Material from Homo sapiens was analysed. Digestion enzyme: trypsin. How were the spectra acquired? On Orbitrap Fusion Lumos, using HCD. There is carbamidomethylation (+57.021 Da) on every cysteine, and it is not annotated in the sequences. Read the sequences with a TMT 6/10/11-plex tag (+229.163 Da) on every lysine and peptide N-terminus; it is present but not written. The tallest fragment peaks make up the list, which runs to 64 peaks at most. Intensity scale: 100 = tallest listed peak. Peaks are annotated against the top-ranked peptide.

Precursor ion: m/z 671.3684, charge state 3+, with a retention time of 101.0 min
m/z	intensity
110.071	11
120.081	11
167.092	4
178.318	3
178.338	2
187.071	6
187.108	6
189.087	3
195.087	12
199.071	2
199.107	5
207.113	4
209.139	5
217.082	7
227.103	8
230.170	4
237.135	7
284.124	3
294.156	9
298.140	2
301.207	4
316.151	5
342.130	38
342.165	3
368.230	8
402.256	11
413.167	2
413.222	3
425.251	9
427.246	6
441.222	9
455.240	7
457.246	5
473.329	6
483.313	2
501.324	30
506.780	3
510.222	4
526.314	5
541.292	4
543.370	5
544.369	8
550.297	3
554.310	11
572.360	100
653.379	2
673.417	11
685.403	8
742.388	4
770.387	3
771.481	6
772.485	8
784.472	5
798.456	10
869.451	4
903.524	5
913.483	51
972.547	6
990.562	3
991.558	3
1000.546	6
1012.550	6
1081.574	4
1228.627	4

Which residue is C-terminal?
L/I, leucine or isoleucine.

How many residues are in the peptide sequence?
Peptide length = 17 residues.

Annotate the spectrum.
110.071 [H immonium] | 120.081 [F immonium] | 167.092 [GH-CO internal] | 187.108 [VS internal] | 189.087 [SE-CO internal] | 195.087 [GH internal] | 199.071 [SE-H2O internal] | 199.107 [PE-CO internal] | 209.139 [HV-CO internal] | 217.082 [SE internal] | 227.103 [PE internal] | 230.170 [intact tag] | 237.135 [HV internal] | 294.156 [GHV internal] | 298.140 [APE internal] | 301.207 [b1] | 316.151 [VSE internal] | 342.130 [PED internal] | 368.230 [y3] | 402.256 [b2] | 413.167 [APED internal] | 425.251 [y4] | 441.222 [FGHV internal] | 455.240 [IFGH internal] | 473.329 [a3] | 483.313 [b3-H2O] | 501.324 [b3] | 544.369 [a4] | 572.360 [b4] | 685.403 [y6] | 784.472 [y7] | 798.456 [b6] | 913.483 [b7] | 1000.546 [y9] | 1012.550 [b8] | 1081.574 [b9-H2O] | 1228.627 [b10]

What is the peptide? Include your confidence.
ATVAPEDVSEVIFGHVL
Confidence in the match: high, 99%

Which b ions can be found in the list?
b1, b2, b3, b4, b6, b7, b8 and b10.

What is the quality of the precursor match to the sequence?
Taking 671.3682 as the calculated m/z, the error equals +0.2 ppm.